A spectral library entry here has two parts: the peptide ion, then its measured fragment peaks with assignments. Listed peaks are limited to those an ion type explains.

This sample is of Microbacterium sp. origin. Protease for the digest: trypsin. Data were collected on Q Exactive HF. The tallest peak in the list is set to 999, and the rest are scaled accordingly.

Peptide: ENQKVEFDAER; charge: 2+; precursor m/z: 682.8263
[175.119:198] "y1"
[375.198:260] "y3"
[637.295:278] "y5"
[766.335:779] "y6"
[865.401:999] "y7"
[993.508:283] "y8"
ID confidence: 0.99